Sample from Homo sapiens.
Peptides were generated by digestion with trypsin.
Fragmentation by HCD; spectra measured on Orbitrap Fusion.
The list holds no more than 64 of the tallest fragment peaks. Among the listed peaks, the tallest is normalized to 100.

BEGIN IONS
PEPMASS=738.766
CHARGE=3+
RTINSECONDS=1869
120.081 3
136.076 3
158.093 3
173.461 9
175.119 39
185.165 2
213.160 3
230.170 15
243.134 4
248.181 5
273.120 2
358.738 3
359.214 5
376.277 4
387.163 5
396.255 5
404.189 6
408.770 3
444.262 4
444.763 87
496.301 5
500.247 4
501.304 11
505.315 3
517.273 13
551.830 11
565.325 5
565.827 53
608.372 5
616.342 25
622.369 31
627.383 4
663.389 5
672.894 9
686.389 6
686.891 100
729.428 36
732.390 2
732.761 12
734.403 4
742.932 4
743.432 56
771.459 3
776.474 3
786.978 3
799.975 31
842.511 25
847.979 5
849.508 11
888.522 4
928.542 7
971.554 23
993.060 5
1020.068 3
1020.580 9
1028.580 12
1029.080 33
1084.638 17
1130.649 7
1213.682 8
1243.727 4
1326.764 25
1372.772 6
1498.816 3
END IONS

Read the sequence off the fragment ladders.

Converting the precursor at m/z 738.766 (3+) to neutral mass gives 2213.276 Da.

With water plus a proton (19.018) as the starting point, the y ladder from the C-terminus reads:
y1 175.119: +156.101 = R
y3 404.189: +229.070 = a gap that could be D + N
y4 517.273: +113.084 = L/I
y5 616.342: +99.069 = V
y6 729.428: +113.086 = L/I
y7 842.511: +113.083 = L/I
y8 971.554: +129.043 = E
y9 1084.638: +113.084 = L/I
y10 1213.682: +129.044 = E
y11 1326.764: +113.082 = L/I
y13 1498.816: +172.052 = a gap that could be D + G
Step from the last y ion to MH+: 715.47 = a gap that could be E + K(+229.16), after taking off the terminal +229.16

b ions, from the N-terminus, starting at a proton (1.007):
b1 359.214: +358.207 = E with the terminal +229.16
b? 888.522: +529.308 = an unread stretch
b? 1130.649: +242.127 = a gap that could be E + L/I
b? 1243.727: +113.078 = L/I
b? 1372.772: +129.045 = E

From b 359.214, y 1498.816 and the neutral mass: 357.26 = K(+229.16)

These singly charged ions give only part of the sequence: [TMT6plex]-EK[TMT6plex][gap 172.052]LELELLVL[gap 229.070]R. L stands for leucine or isoleucine, which have the same mass.

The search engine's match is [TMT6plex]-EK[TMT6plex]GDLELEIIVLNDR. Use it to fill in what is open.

172.052 Da is GD, whose residues add up to 172.048.
229.070 Da is ND, whose residues add up to 229.070.
Whole peptide: calculated 2213.267 Da, measured 2213.276.

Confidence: firm
Ion assignments: 158.093 -> y1-NH3; 175.119 -> y1; 185.165 -> internal-IV-CO; 213.160 -> internal-IV; 230.170 -> intact tag; 243.134 -> internal-LE; 273.120 -> y2-NH3; 358.738 -> b2²⁺; 359.214 -> b1; 387.163 -> y3-NH3; 404.189 -> y3; 444.763 -> b4²⁺; 500.247 -> y4-NH3; 501.304 -> b5²⁺; 517.273 -> y4; 565.827 -> b6²⁺; 616.342 -> y5; 622.369 -> b7²⁺; 686.891 -> b8²⁺; 729.428 -> y6; 732.761 -> parent-H2O³⁺; 743.432 -> b9²⁺; 799.975 -> b10²⁺; 842.511 -> y7; 849.508 -> b11²⁺; 888.522 -> b4; 928.542 -> y14²⁺; 971.554 -> y8; 1020.580 -> b14²⁺; 1084.638 -> y9; 1130.649 -> b6; 1213.682 -> y10; 1243.727 -> b7; 1326.764 -> y11; 1372.772 -> b8; 1498.816 -> y13